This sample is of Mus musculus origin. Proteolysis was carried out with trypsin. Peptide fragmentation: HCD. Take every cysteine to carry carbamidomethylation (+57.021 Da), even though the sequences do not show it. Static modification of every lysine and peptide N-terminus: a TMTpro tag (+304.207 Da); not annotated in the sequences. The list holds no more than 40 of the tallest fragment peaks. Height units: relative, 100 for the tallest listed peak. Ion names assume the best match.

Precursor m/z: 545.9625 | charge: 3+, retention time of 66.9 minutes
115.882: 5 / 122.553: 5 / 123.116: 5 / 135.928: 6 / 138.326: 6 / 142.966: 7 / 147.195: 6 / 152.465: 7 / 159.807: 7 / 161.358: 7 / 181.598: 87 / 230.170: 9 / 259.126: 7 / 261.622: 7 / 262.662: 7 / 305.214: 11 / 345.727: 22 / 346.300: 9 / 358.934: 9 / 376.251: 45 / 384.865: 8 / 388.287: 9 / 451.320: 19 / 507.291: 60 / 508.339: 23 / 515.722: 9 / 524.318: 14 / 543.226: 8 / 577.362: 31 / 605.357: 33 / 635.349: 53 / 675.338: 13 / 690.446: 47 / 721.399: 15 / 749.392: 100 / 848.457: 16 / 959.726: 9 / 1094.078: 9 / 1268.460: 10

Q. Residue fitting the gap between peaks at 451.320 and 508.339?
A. The gap amounts to 57.019; the matching residue is glycine (G) at residue mass 57.021.

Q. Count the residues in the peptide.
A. It has 9 residues.

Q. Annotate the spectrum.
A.
- whole tag, 305.214
- y4-H3PO4++, 345.727
- b1, 376.251
- y1, 451.320
- b2, 507.291
- y2, 508.339
- y3-H3PO4, 577.362
- b3, 635.349
- y3, 675.338
- y4-H3PO4, 690.446
- a4, 721.399
- b4, 749.392
- b5, 848.457

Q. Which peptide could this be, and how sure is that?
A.
- AMQNVLS[Phospho]GK (confidence 0.99)

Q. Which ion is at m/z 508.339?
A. The peak at m/z 508.339 belongs to y2, i.e. the last 2 residues (GK), charge 1+.

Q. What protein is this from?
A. NADH dehydrogenase [ubiquinone] 1 alpha subcomplex subunit 2 (Ndufa2, Q9CQ75), residues 90 to 98.

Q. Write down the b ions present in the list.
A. b1, b2, b3, b4 and b5.